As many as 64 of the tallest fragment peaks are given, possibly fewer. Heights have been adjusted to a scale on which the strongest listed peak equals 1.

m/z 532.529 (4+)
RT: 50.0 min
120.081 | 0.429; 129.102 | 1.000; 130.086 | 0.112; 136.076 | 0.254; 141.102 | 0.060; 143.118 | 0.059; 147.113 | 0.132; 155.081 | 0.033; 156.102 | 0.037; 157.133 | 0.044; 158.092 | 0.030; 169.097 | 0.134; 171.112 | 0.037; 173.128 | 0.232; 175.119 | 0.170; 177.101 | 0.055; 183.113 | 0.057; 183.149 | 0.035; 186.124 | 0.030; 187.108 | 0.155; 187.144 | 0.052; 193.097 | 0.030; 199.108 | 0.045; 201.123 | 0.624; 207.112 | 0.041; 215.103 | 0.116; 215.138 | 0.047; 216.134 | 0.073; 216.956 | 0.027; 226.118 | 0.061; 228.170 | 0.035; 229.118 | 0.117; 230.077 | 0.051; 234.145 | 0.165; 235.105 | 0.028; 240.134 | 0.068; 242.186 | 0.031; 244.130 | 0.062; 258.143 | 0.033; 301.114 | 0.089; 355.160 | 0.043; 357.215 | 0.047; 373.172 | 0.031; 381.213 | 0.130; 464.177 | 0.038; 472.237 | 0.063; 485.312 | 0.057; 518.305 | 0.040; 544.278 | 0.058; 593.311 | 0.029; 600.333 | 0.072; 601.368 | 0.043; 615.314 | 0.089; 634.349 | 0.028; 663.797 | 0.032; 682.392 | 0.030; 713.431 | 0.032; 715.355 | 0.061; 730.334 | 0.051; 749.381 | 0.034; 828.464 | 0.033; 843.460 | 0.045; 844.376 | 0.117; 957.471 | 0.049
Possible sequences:
* VDISGVKIDDKINDAYFSK (prob. 99%)
Bonds covered: 10 of 18
Neutral mass: 2126.087 Da
Fragment ions: 120.081 [Imm-F]; 129.102 [y1-H2O]; 130.086 [y1-NH3]; 136.076 [Imm-Y]; 147.113 [y1]; 187.108 [a2]; 215.103 [b2]; 216.134 [y2-H2O]; 226.118 [int. SGV-H2O]; 234.145 [y2]; 240.134 [int. ISG-H2O]; 244.130 [int. SGV]; 258.143 [int. ISG]; 301.114 [int. NDA]; 357.215 [int. KID]; 373.172 [int. DISG]; 381.213 [y3]; 464.177 [int. NDAY]; 472.237 [b5]; 544.278 [y4]; 615.314 [y5]; 730.334 [y6]; 844.376 [y7]; 957.471 [y8]

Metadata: Digested with trypsin. How were the spectra acquired? On Q Exactive, using HCD.